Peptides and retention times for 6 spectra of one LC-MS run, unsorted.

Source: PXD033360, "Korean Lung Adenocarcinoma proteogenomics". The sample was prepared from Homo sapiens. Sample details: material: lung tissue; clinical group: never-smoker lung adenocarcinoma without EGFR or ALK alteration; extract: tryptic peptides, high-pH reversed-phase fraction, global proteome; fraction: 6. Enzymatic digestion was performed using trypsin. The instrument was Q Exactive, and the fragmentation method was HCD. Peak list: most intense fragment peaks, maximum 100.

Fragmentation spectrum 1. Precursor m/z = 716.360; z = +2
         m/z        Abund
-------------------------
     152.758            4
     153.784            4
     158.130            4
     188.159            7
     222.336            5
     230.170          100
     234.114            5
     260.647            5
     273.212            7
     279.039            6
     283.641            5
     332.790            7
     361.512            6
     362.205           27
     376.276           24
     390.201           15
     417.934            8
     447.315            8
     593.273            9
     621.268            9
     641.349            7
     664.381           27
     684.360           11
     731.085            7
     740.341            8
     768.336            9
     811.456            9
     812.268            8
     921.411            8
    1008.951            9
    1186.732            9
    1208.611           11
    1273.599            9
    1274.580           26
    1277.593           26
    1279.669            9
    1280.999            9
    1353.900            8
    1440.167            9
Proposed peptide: [TMT6plex]-C[Carbamidomethyl]C[Carbamidomethyl]AFSNSK[TMT6plex] (0.95)
Ion assignments: 230.170 [cleaved tag] | 362.205 [a1] | 376.276 [y1] | 390.201 [b1] | 593.273 [a3] | 621.268 [b3] | 664.381 [y4] | 740.341 [a4] | 768.336 [b4] | 811.456 [y5]
RT: 91.9 min

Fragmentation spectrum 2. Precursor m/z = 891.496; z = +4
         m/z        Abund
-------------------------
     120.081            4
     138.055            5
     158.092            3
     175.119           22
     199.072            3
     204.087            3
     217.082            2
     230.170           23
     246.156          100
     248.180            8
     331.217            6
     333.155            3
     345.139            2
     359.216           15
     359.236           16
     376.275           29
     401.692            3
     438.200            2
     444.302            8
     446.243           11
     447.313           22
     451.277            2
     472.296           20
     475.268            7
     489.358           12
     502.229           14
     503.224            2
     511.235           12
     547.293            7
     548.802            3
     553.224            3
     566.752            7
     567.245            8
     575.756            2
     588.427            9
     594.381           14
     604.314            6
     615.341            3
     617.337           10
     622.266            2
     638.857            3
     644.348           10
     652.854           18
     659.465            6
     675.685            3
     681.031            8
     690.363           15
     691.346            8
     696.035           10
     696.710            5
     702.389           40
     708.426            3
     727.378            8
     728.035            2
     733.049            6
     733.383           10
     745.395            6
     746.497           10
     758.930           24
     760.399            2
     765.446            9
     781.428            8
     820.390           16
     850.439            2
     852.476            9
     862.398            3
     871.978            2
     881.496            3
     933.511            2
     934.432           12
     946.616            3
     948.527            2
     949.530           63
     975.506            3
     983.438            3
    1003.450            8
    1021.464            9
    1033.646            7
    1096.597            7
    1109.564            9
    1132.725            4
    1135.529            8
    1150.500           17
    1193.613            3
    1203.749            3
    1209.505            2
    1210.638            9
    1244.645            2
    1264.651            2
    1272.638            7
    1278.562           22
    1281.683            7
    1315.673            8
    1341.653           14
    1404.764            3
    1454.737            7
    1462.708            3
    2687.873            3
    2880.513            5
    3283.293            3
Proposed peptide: [TMT6plex]-K[TMT6plex]GEQMNSAVLPEM[Oxidation]ENQVAVSSLSAVIK[TMT6plex] (0.90)
Ion assignments: 230.170 [cleaved tag] | 376.275 [y1] | 451.277 [b4++] | 489.358 [y2] | 588.427 [y3] | 617.337 [b7++] | 644.348 [b8-NH3++] | 652.854 [b8++] | 659.465 [y4] | 702.389 [b9++] | 746.497 [y5] | 758.930 [b10++] | 871.978 [b12++] | 946.616 [y7] | 1033.646 [y8] | 1203.749 [y10]
RT: 140.7 min

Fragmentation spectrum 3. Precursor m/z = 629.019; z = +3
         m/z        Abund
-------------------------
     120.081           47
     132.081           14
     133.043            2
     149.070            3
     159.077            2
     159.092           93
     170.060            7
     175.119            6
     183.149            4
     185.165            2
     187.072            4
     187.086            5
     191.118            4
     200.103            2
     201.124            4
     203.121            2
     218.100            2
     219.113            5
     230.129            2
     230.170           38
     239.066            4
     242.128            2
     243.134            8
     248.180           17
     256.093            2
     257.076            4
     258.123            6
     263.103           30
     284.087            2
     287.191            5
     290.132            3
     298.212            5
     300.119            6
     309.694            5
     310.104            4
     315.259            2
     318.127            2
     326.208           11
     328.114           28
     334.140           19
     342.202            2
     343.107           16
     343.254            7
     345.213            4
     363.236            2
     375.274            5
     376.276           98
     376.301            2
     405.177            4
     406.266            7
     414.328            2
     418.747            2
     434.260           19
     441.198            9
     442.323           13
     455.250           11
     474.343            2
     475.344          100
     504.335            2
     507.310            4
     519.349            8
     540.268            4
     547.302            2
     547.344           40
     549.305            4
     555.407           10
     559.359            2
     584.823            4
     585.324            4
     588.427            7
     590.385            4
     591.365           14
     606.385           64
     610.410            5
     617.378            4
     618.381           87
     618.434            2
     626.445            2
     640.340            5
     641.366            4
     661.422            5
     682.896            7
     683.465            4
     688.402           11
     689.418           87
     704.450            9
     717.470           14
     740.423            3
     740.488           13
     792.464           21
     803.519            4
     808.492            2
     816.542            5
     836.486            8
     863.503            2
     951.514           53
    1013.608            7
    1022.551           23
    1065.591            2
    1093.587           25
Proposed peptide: [TMT6plex]-GFLAAFDAAWMVK[TMT6plex] (0.99)
Ion assignments: 120.081 [Imm-F] | 159.077 [internal DA-CO] | 159.092 [Imm-W] | 187.072 [internal DA] | 191.118 [internal AF-CO] | 219.113 [internal AF] | 230.129 [internal AW-CO] | 230.170 [cleaved tag] | 258.123 [internal AW] | 263.103 [internal FD] | 287.191 [b1] | 290.132 [internal WM-CO] | 318.127 [internal WM] | 334.140 [internal AFD] | 376.276 [y1] | 405.177 [internal AAFD] | 406.266 [a2] | 434.260 [b2] | 475.344 [y2] | 519.349 [a3] | 547.344 [b3] | 590.385 [a4] | 606.385 [y3] | 618.381 [b4] | 661.422 [a5] | 689.418 [b5] | 792.464 [y4] | 808.492 [a6] | 836.486 [b6] | 863.503 [y5] | 951.514 [b7] | 1022.551 [b8] | 1065.591 [a9] | 1093.587 [b9]
RT: 179.2 min

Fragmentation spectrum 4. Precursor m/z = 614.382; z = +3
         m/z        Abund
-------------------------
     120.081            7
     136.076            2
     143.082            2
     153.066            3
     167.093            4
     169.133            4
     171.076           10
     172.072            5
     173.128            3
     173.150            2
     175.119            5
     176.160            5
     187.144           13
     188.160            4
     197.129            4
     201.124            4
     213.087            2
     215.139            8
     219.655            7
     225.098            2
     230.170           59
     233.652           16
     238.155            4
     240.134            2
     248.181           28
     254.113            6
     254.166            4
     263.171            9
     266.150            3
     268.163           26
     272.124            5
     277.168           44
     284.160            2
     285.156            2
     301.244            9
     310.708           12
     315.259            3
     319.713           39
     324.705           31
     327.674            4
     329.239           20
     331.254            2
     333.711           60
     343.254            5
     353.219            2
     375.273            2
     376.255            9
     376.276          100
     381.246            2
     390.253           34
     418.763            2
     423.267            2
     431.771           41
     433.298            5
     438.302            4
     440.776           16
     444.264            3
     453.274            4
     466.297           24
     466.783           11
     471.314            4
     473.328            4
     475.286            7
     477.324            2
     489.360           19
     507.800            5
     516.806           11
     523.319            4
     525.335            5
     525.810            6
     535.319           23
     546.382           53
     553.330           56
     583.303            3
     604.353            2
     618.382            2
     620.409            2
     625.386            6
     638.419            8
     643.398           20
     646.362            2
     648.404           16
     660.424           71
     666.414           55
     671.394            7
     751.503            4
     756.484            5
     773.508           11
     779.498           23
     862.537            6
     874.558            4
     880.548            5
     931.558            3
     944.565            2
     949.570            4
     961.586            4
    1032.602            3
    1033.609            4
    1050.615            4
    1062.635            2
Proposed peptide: [TMT6plex]-VHSLLTSTINGIK[TMT6plex] (0.99)
Ion assignments: 172.072 [internal NG] | 173.128 [internal SL-CO] | 187.144 [internal LT-CO] | 197.129 [internal LT-H2O] | 201.124 [internal SL] | 215.139 [internal LT] | 225.098 [internal HS] | 230.170 [cleaved tag] | 233.652 [b2++] | 268.163 [b3-H2O++] | 277.168 [b3++] | 285.156 [internal ING] | 301.244 [a1] | 324.705 [b4-H2O++] | 329.239 [b1] | 333.711 [b4++] | 376.276 [y1] | 381.246 [b5-H2O++] | 390.253 [b5++] | 431.771 [b6-H2O++] | 438.302 [a2] | 440.776 [b6++] | 466.297 [b2] | 475.286 [b7-H2O++] | 489.360 [y2] | 525.335 [a3] | 525.810 [b8-H2O++] | 535.319 [b3-H2O] | 546.382 [y3] | 553.330 [b3] | 638.419 [a4] | 643.398 [y4-NH3] | 648.404 [b4-H2O] | 660.424 [y4] | 666.414 [b4] | 751.503 [a5] | 756.484 [y5-NH3] | 773.508 [y5] | 779.498 [b5] | 862.537 [b6-H2O] | 874.558 [y6] | 880.548 [b6] | 944.565 [y7-NH3] | 949.570 [b7-H2O] | 961.586 [y7] | 1050.615 [b8-H2O] | 1062.635 [y8]
RT: 138.5 min

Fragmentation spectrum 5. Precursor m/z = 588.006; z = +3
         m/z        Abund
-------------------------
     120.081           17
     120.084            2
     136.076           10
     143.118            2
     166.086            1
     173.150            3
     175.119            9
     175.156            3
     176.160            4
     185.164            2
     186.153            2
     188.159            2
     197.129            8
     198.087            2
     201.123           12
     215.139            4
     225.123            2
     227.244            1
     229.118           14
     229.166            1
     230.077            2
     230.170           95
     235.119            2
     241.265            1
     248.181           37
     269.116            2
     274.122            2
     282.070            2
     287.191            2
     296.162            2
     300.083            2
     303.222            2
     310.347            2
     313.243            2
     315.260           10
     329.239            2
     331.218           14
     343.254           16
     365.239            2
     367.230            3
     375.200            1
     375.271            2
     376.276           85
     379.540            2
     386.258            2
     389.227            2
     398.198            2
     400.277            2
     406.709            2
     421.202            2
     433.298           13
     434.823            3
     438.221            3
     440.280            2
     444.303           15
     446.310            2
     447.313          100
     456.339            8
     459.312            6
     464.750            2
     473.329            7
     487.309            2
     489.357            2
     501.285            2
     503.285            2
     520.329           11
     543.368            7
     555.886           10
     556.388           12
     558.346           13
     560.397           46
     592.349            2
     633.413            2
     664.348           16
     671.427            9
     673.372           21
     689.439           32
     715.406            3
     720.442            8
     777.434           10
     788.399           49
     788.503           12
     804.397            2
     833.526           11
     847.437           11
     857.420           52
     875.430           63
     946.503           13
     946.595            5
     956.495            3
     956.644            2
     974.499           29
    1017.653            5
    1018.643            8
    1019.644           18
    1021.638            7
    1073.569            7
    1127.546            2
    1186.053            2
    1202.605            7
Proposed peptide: [TMT6plex]-TLNDDSVVEIAK[TMT6plex] (0.99)
Ion assignments: 201.123 [internal VE-CO] | 229.118 [internal VE] | 230.077 [internal ND] | 230.170 [cleaved tag] | 303.222 [a1] | 331.218 [b1] | 376.276 [y1] | 444.303 [b2] | 447.313 [y2] | 543.368 [y3-NH3] | 558.346 [b3] | 560.397 [y3] | 671.427 [y4-H2O] | 673.372 [b4] | 689.439 [y4] | 788.399 [b5] | 788.503 [y5] | 847.437 [a6] | 857.420 [b6-H2O] | 875.430 [b6] | 946.503 [a7] | 956.495 [b7-H2O] | 974.499 [b7] | 1073.569 [b8] | 1202.605 [b9]
RT: 138.8 min

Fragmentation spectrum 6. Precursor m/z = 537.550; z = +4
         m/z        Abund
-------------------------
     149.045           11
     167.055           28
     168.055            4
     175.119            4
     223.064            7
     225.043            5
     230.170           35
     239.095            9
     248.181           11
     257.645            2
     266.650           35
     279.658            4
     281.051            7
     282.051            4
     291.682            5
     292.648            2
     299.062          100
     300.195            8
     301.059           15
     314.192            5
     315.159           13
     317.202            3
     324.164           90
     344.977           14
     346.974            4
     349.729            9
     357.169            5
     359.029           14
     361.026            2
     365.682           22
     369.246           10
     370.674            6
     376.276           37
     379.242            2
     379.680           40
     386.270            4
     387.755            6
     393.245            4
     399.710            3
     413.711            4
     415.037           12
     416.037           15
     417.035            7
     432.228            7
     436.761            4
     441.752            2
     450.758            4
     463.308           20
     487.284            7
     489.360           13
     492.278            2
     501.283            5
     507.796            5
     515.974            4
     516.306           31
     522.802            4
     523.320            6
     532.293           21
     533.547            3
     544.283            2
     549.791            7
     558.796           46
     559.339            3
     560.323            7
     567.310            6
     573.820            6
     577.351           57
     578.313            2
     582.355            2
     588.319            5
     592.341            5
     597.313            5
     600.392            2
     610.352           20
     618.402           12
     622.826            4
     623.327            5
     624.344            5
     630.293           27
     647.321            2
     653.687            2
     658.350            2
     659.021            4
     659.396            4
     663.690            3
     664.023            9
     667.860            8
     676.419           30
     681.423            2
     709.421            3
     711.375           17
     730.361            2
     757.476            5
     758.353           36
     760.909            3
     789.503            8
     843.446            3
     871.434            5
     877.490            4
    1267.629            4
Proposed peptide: [TMT6plex]-RPGSVSSTDQERELK[TMT6plex] (0.99)
Ion assignments: 230.170 [cleaved tag] | 314.192 [b4++] | 376.276 [y1] | 379.242 [y4-NH3++] | 386.270 [b1] | 387.755 [y4++] | 441.752 [b7-H2O++] | 450.758 [b7++] | 489.360 [y2] | 492.278 [b8-H2O++] | 501.283 [b8++] | 507.796 [y6-NH3++] | 516.306 [y6++] | 523.320 [b3-NH3] | 549.791 [b9-H2O++] | 558.796 [b9++] | 573.820 [y7++] | 600.392 [y3-H2O] | 610.352 [b4-NH3] | 618.402 [y3] | 622.826 [b10++] | 623.327 [b10++ M+1] | 624.344 [y8++] | 667.860 [y9++] | 709.421 [b5-NH3] | 711.375 [y10++] | 757.476 [y4-NH3] | 760.909 [y11++]
RT: 76.5 min